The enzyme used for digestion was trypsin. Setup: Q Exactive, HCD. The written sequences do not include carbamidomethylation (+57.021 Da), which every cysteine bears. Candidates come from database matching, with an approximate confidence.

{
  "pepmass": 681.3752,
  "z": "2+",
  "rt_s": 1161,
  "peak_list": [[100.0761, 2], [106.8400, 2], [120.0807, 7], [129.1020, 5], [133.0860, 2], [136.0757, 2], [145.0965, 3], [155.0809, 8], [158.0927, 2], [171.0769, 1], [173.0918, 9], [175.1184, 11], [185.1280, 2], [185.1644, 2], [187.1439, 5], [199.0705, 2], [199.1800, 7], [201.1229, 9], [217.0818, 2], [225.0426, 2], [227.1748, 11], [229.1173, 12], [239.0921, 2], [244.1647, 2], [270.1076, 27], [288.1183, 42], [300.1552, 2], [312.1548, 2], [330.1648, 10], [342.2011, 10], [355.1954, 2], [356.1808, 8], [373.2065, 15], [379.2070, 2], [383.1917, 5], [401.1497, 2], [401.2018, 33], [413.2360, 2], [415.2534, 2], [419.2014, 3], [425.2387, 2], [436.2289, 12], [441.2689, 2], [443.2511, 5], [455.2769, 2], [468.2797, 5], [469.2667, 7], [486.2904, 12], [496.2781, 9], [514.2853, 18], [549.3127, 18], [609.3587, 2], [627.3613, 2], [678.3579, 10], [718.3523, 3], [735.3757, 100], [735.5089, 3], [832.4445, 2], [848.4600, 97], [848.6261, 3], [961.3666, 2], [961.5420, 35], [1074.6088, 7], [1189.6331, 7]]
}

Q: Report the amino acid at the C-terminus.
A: R = arginine.

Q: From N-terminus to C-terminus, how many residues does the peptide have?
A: 13 residues long.

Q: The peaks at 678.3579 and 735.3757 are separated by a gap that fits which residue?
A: The match is glycine (G): gap 57.0178, residue mass 57.0215.

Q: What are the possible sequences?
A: ATDLLIGELGGFR
Match probability: 99%

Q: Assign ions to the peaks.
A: y7 = 735.38; y8 = 848.46; b3 = 288.12; y9 = 961.54; b4 = 401.20; b3-H2O = 270.11; y5 = 549.31; b5 = 514.29; a4 = 373.21; DL internal = 229.12; y4 = 436.23; a5 = 486.29; LL internal = 227.17; y1 = 175.12; y6 = 678.36; TDL internal = 330.16; DLL internal = 342.20; b2 = 173.09; DL-CO internal = 201.12; b5-H2O = 496.28; b2-H2O = 155.08; LL-CO internal = 199.18; F immonium = 120.08; TDLL internal = 443.25; b4-H2O = 383.19; a2 = 145.10; y4-NH3 = 419.20; y7-NH3 = 718.35; b6-H2O = 609.36; TD internal = 217.08; y3 = 379.21; IGE internal = 300.16; y1-NH3 = 158.09; TDL-H2O internal = 312.15; LIGE internal = 413.24; TD-H2O internal = 199.07

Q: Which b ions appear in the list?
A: b2, b3, b4 and b5.

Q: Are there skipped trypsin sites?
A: No missed sites.

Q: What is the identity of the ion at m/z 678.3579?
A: m/z: 678.3579 | Ion: y6 | Description: the last 6 residues (ELGGFR), charge 1+